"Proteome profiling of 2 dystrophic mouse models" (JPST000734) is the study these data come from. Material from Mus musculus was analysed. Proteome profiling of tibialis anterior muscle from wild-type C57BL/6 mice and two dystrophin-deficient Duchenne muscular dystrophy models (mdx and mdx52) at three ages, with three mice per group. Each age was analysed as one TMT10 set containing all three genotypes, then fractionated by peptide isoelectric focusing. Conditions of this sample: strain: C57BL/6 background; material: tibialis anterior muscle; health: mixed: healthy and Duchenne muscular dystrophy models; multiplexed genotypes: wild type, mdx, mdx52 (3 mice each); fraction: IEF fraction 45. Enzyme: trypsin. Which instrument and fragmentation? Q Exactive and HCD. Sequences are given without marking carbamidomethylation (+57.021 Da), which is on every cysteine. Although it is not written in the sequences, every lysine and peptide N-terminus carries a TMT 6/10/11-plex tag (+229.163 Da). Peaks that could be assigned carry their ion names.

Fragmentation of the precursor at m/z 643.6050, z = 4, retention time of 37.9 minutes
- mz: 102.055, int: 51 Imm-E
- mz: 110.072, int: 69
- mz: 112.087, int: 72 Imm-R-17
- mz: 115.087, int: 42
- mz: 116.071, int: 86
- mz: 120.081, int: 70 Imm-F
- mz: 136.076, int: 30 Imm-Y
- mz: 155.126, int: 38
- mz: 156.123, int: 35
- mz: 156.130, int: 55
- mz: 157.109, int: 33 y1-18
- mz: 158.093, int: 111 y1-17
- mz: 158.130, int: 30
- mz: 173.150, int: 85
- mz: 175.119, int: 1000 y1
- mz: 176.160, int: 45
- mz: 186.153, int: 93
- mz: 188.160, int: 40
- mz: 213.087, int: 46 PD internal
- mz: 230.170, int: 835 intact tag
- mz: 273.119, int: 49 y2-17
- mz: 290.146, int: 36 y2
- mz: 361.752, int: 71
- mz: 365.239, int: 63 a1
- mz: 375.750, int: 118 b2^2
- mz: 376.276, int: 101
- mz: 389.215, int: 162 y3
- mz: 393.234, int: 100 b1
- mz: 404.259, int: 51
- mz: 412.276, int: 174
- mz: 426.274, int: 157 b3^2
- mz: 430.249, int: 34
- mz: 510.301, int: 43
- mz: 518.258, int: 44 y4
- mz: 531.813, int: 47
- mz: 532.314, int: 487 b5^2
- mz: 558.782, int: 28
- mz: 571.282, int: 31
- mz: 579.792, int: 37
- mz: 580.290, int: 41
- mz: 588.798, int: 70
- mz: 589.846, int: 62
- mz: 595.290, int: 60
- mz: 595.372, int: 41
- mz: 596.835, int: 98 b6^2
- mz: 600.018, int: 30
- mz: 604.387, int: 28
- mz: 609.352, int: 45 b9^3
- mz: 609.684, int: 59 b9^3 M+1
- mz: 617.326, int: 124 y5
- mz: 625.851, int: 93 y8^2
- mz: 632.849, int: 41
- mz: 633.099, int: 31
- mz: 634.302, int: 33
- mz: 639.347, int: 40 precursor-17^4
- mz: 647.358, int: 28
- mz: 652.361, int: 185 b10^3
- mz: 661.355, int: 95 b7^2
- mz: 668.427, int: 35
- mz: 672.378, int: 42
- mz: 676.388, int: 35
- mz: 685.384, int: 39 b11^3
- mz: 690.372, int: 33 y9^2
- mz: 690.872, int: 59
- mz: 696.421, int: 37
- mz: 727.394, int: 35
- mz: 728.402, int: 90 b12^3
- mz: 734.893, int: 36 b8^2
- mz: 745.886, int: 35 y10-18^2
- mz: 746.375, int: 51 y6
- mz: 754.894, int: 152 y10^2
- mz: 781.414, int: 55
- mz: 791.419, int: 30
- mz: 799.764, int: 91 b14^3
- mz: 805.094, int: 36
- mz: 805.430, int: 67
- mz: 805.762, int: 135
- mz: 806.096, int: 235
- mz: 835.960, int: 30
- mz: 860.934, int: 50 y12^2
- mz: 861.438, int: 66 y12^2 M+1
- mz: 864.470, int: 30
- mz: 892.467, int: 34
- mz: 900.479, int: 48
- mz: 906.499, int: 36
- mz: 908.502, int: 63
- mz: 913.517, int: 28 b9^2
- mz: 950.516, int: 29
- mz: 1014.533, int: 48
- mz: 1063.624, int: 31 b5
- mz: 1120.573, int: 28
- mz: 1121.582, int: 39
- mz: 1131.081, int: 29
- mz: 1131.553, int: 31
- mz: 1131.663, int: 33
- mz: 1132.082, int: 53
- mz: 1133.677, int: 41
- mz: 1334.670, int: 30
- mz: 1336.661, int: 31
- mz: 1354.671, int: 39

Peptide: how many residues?
Residues: 15.

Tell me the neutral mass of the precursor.
2570.391 Da, obtained as 4 × (m/z − 1.00728).

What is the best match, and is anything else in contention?
YKTPDEEFKEVEVDR (high, 99%)

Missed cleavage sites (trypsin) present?
2 skipped, after K2 and K9.

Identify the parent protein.
Collagen alpha-1(XII) chain (Col12a1, Q60847), residues 1600 to 1614.

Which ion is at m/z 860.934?
Ion y12^2 is the peak at m/z 860.934: the last 12 residues (PDEEFKEVEVDR), charge 2+.

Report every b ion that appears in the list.
b1, b2, b3, b5, b6, b7, b8, b9, b10, b11, b12 and b14.